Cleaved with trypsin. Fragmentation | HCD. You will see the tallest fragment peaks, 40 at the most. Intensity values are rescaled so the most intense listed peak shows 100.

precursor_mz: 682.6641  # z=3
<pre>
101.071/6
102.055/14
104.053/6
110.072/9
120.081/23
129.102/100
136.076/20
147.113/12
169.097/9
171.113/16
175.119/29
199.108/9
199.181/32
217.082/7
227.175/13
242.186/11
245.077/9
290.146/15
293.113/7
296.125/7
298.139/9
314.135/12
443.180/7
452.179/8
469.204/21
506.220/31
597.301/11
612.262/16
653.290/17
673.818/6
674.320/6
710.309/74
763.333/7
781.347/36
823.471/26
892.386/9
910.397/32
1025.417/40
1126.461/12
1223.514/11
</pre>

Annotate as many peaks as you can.
| m/z | ion |
|---|---|
| 102.055 | Imm-E |
| 120.081 | Imm-F |
| 169.097 | int. PA |
| 171.113 | int. PT-CO |
| 175.119 | y1 |
| 199.108 | int. PT |
| 199.181 | a2 |
| 217.082 | int. TD |
| 227.175 | b2 |
| 242.186 | int. LK |
| 245.077 | int. DQ[Deamidated] |
| 290.146 | y2 |
| 296.125 | int. PTD-H2O |
| 298.139 | int. PAE |
| 314.135 | int. PTD |
| 443.180 | int. PTDQ[Deamidated] |
| 469.204 | int. PAEGN |
| 506.220 | y4 |
| 612.262 | y11++ |
| 653.290 | y5 |
| 710.309 | y6 |
| 763.333 | y7-H2O |
| 781.347 | y7 |
| 823.471 | b8 |
| 892.386 | y8-H2O |
| 910.397 | y8 |
| 1025.417 | y9 |
| 1126.461 | y10 |
| 1223.514 | y11 |

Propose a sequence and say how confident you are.
ILKPAEGNPTDQ[Deamidated]AGFSEDR
Certainty: 0.99

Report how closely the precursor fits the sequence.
+0.2 ppm, based on a calculated m/z of 682.6640.

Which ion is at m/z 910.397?
m/z 910.397, ion y8, the last 8 residues (QAGFSEDR), charge 1+.